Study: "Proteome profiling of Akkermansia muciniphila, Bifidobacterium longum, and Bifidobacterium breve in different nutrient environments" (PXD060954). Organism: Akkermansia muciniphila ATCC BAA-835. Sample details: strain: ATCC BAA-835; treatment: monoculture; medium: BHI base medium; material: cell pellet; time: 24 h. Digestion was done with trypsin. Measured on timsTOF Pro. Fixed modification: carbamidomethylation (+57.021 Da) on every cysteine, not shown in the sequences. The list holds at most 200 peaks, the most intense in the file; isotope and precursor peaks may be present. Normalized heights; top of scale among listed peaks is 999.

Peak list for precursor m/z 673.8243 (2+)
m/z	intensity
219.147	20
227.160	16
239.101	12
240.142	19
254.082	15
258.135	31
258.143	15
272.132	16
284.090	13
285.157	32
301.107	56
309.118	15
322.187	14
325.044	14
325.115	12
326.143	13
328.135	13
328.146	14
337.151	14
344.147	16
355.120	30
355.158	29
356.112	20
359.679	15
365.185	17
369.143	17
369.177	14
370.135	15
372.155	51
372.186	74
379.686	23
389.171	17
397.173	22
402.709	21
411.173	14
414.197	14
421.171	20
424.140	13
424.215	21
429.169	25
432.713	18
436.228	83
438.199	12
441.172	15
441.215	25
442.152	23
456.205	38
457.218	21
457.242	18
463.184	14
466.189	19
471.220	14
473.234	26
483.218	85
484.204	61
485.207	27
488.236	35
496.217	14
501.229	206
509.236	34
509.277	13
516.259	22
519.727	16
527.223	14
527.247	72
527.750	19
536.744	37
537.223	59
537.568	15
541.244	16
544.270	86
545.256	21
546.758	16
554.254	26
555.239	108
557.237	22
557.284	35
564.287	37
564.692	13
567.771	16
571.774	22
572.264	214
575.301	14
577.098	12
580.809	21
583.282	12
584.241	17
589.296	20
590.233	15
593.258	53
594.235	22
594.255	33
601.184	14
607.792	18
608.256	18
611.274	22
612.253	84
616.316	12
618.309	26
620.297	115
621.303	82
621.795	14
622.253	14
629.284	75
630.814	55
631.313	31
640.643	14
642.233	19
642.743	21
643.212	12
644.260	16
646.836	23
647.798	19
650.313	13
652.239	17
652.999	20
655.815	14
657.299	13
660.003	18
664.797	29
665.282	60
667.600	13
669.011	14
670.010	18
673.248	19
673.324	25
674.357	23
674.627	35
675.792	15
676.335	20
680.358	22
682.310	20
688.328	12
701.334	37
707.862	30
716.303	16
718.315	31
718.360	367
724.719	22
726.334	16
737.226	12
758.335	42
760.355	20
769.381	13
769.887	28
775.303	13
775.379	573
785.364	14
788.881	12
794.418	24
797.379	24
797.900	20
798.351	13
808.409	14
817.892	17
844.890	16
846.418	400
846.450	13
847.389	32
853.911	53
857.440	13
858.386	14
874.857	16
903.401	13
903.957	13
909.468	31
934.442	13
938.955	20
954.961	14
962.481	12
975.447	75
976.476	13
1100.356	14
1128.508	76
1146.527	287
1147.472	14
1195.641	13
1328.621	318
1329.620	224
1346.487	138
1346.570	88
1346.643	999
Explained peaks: parent+ (1346.643); y7+ (775.379); y8+ (846.418); y6+ (718.360); y11+ (1146.527); b6+ (572.264); b5+ (501.229); b6-NH3+ (555.239); a6+ (544.270); b5-H2O+ (483.218); b7-NH3+ (612.253); y3+ (436.228); y11-H2O+ (1128.508); y9+ (975.447); b7+ (629.284); b4+ (372.186); b5-NH3+ (484.204); y4+ (564.287); y6-NH3+ (701.334); y10-NH3++ (536.744); y9++ (488.236); b4-NH3+ (355.158); b5-NH3+ iso1 (485.207); b6-H2O+ (554.254); a5+ (473.234); y7-NH3++ (379.686); b7-H2O+ (611.274); y10++ (545.256); b8+ (726.334); b3+ (258.143); y6++ (359.679); y12-NH3++ (621.795); y2+ (322.187); internal LGNE (414.197)
Matches:
  SLGNEAGPGQNFR | 0.99
Calculated mass: 1345.6375 Da | Cleavages seen: 10 of 12 | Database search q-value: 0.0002 | Species: Akkermansia muciniphila